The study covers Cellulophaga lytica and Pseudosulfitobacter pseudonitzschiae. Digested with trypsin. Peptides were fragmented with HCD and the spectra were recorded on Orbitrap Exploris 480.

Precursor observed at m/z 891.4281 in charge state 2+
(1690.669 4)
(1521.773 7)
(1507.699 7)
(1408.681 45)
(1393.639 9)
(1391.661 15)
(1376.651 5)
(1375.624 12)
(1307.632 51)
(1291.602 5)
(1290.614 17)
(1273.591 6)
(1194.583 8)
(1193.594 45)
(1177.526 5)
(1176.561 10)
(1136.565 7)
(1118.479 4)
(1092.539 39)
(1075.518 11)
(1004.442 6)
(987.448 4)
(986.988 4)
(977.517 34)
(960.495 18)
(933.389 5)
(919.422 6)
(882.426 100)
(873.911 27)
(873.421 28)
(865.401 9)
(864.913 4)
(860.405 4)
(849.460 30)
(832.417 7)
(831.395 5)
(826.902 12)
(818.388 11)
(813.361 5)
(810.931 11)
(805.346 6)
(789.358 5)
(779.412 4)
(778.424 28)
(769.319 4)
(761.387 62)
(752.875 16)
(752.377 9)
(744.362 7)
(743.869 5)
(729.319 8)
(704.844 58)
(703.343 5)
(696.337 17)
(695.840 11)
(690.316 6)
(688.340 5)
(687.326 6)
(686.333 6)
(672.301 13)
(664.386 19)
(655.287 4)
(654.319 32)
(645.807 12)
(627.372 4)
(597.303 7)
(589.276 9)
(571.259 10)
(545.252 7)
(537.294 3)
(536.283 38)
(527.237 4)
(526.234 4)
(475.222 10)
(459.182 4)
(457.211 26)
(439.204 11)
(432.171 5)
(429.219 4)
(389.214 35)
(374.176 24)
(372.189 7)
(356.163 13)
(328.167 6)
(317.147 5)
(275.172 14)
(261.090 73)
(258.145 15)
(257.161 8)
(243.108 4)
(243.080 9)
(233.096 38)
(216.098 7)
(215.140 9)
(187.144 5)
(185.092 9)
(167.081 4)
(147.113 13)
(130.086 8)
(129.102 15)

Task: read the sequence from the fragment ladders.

Precursor m/z 891.4281, charge 2+, neutral mass 1780.842 Da.

y series from the C-terminal end, starting value H2O + H+ (19.018):
y1 147.113: +128.095 = K
y2 275.172: +128.059 = Q
y3 389.214: +114.042 = N
y4 536.283: +147.069 = F
y5 664.386: +128.103 = K
y6 778.424: +114.038 = N
y7 849.460: +71.036 = A
y8 977.517: +128.057 = Q
y9 1092.539: +115.022 = D
y10 1193.594: +101.055 = T
y11 1307.632: +114.038 = N
y12 1408.681: +101.049 = T
y13 1521.773: +113.092 = L/I
Spacing between the final y ion and MH+: 260.08 = tentatively E + M, order unknown

Starting from a proton (1.007), the b series reads from the N-terminus:
b2 261.090: +260.083 = tentatively E + M, order unknown
b3 374.176: +113.086 = L/I
b4 475.222: +101.046 = T
b5 589.276: +114.054 = N
b6 690.316: +101.040 = T
b7 805.346: +115.030 = D
b8 933.389: +128.043 = Q
b9 1004.442: +71.053 = A
b10 1118.479: +114.037 = N
b12 1393.639: +275.160 = tentatively F + K, order unknown
b13 1507.699: +114.060 = N
Mass difference, last b ion to MH+ minus H2O: 256.14 = tentatively K + Q, order unknown

What the steps support is {260.083}LTNTDQANKFNQK; they leave the rest open. I and L are not distinguished.

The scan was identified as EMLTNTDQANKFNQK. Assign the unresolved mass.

260.083 Da is EM, whose residues add up to 260.083.
Calculated mass 1780.841 Da; observed 1780.842 Da.

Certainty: confident
Assignments: 129.102 y1-18, 130.086 y1-17, 147.113 y1, 187.144 int(LT-28), 215.140 int(LT), 216.098 int(TN), 233.096 a2, 243.080 b2-18, 243.108 int(NQ), 257.161 y2-18, 258.145 y2-17, 261.090 b2, 275.172 y2, 317.147 int(TNT), 356.163 b3-18, 372.189 y3-17, 374.176 b3, 389.214 y3, 432.171 int(TNTD), 457.211 b4-18, 459.182 int(NTDQ), 475.222 b4, 536.283 y4, 571.259 b5-18, 589.276 b5, 597.303 y10^2, 645.807 y11-17^2, 654.319 y11^2, 664.386 y5, 672.301 b6-18, 690.316 b6, 695.840 y12-18^2, 696.337 y12-17^2, 704.844 y12^2, 752.377 y13-18^2, 752.875 y13-17^2, 761.387 y13^2, 778.424 y6, 805.346 b7, 818.388 b14^2, 826.902 y14^2, 832.417 y7-17, 849.460 y7, 882.426 p-18^2, 933.389 b8, 960.495 y8-17, 977.517 y8, 1004.442 b9, 1075.518 y9-17, 1092.539 y9, 1118.479 b10, 1176.561 y10-17, 1193.594 y10, 1290.614 y11-17, 1307.632 y11, 1375.624 b12-18, 1391.661 y12-17, 1393.639 b12, 1408.681 y12, 1507.699 b13, 1521.773 y13